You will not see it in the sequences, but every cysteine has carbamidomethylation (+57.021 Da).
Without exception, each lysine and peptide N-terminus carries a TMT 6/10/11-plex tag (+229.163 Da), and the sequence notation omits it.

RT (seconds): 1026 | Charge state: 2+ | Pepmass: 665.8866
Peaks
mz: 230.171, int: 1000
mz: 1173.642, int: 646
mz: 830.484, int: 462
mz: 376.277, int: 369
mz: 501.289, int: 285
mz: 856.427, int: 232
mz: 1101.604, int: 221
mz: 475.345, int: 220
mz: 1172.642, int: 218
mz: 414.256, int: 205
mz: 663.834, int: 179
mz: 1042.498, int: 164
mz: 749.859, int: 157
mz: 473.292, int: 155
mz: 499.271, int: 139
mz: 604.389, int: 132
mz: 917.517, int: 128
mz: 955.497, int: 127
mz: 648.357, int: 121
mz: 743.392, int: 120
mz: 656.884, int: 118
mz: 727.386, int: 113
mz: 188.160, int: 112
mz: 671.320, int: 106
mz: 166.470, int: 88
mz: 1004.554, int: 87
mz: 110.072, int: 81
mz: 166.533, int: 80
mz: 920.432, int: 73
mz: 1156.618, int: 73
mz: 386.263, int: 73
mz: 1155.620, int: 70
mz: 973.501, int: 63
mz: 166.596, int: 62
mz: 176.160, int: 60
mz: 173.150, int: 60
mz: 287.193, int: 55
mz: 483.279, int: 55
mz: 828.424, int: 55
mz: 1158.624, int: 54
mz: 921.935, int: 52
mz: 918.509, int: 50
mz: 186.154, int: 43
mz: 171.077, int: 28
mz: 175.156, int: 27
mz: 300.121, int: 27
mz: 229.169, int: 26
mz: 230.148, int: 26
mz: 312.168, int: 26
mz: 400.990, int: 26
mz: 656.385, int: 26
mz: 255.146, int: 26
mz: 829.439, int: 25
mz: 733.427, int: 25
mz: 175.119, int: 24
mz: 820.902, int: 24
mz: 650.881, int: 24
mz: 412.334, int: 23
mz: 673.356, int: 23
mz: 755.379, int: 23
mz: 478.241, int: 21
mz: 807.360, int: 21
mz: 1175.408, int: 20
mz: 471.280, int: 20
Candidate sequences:
1) PSSPEEVK (99%)
Calculated mass: 1329.7546 Da | Matched intensity: 51% | Bond coverage: 7 of 7 | Source protein: Collagen alpha-1(XIV) chain (COL14A1, Q05707) | Species: Homo sapiens | Stretches of unproven order: none
Fragment assignments: 230.171 (cleaved tag), 830.484 (y5), 376.277 (y1), 501.289 (b3), 856.427 (b6), 475.345 (y2), 414.256 (b2), 473.292 (a3), 604.389 (y3), 917.517 (y6), 955.497 (b7), 656.884 (precursor-H2O^2), 727.386 (b5), 1004.554 (y7), 386.263 (a2), 483.279 (b3-H2O), 733.427 (y4)

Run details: The origin of the sample is Homo sapiens. The sample: run type: fraction series; material: synovial tissue; mixed groups: rheumatoid arthritis pools and osteoarthritis pools; extract: high pH reversed-phase peptide fraction. The digestion used trypsin. Tandem mass spectra were obtained on Q Exactive by means of HCD fragmentation.